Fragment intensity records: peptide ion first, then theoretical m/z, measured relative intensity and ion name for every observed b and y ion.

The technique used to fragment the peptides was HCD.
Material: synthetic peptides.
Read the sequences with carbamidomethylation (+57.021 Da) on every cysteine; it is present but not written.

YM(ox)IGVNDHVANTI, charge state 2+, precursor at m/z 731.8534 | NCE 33
132.102: 45 "y_1"
233.150: 109 "y_2"
311.106: 1000 "b_2"
347.193: 19 "y_3"
424.190: 102 "b_3"
442.217: 25 "y_8^2+"
473.708: 49 "b_8^2+"
481.212: 61 "b_4"
517.298: 15 "y_5"
580.280: 16 "b_5"
615.782: 18 "b_11^2+"
654.357: 78 "y_6"
694.323: 18 "b_6"
769.384: 28 "y_7"
809.350: 18 "b_7"
883.427: 90 "y_8"
946.409: 33 "b_8"
982.495: 47 "y_9"
1039.517: 243 "y_10"
1045.477: 41 "b_9"
1116.514: 36 "b_10"
1152.601: 239 "y_11"
1230.557: 24 "b_11"

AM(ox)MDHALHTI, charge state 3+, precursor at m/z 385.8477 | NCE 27
132.102: 790 "y_1"
219.080: 202 "b_2"
233.150: 1000 "y_2"
370.208: 282 "y_3"
469.232: 583 "y_8^2+"
483.293: 303 "y_4"
542.749: 507 "y_9^2+"
554.330: 305 "y_5"
602.206: 297 "b_5"
786.327: 272 "b_7"

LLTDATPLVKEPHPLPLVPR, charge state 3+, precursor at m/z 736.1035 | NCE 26
175.119: 68 "y_1"
227.175: 46 "b_2"
272.172: 67 "y_2"
291.192: 43 "y_5^2+"
328.223: 227 "b_3"
396.261: 57 "y_7^2+"
443.250: 20 "b_4"
464.790: 38 "y_8^2+"
513.316: 333 "y_9^2+"
581.377: 260 "y_5"
615.335: 107 "b_6"
641.885: 77 "y_11^2+"
691.419: 37 "y_12^2+"
708.398: 299 "b_13^2+"
791.514: 481 "y_7"
796.488: 1000 "y_14^2+"
813.467: 101 "b_15^2+"
940.044: 671 "y_17^2+"
1025.625: 120 "y_9"
1154.668: 56 "y_10"
1181.678: 128 "b_11"

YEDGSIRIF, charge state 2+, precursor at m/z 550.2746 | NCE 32
166.086: 83 "y_1"
279.170: 36 "y_2"
293.113: 161 "b_2"
408.140: 46 "b_3"
435.271: 48 "y_3"
548.355: 59 "y_4"
635.388: 54 "y_5"
692.409: 362 "y_6"
807.436: 1000 "y_7"
936.479: 275 "y_8"

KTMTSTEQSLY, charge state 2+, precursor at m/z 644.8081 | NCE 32
182.081: 1000 "y_1"
230.150: 46 "b_2"
295.165: 278 "y_2"
361.190: 81 "b_3"
382.197: 28 "y_3"
390.184: 37 "b_7^2+"
454.213: 40 "b_8^2+"
462.238: 127 "b_4"
497.729: 146 "b_9^2+"
549.270: 99 "b_5"
650.318: 194 "b_6"
779.360: 468 "b_7"
907.419: 338 "b_8"
994.451: 701 "b_9"
1107.535: 159 "b_10"

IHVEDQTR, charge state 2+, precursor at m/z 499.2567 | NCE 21
175.119: 11 "y_1"
251.150: 655 "b_2"
276.167: 9 "y_2"
350.219: 185 "b_3"
404.225: 71 "y_3"
442.715: 806 "y_7^2+"
479.261: 25 "b_4"
519.252: 51 "y_4"
594.288: 47 "b_5"
648.295: 266 "y_5"
722.347: 12 "b_6"
747.363: 1000 "y_6"
823.394: 9 "b_7"
884.422: 14 "y_7"

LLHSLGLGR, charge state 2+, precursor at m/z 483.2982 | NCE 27
175.119: 19 "y_1"
227.175: 28 "b_2"
364.234: 146 "b_3"
370.214: 1000 "y_7^2+"
402.246: 76 "y_4"
426.756: 131 "y_8^2+"
451.266: 29 "b_4"
515.330: 92 "y_5"
564.350: 19 "b_5"
602.362: 374 "y_6"
739.421: 221 "y_7"

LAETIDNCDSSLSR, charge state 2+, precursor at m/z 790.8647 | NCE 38
175.119: 1000 "y_1"
185.128: 499 "b_2"
262.151: 78 "y_2"
462.267: 111 "y_4"
549.299: 465 "y_5"
664.326: 166 "y_6"
824.357: 250 "y_7"
938.400: 414 "y_8"
1053.427: 425 "y_9"
1166.511: 162 "y_10"
1267.558: 166 "y_11"

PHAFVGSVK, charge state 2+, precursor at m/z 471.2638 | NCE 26
147.113: 121 "y_1"
235.119: 675 "b_2"
246.181: 26 "y_2"
306.156: 62 "b_3"
333.213: 17 "y_3"
348.677: 4 "b_7^2+"
390.235: 54 "y_4"
422.737: 1000 "y_8^2+"
453.224: 29 "b_4"
489.303: 49 "y_5"
552.293: 33 "b_5"
609.314: 24 "b_6"
636.372: 200 "y_6"
696.346: 67 "b_7"
707.409: 835 "y_7"
795.415: 38 "b_8"
844.468: 127 "y_8"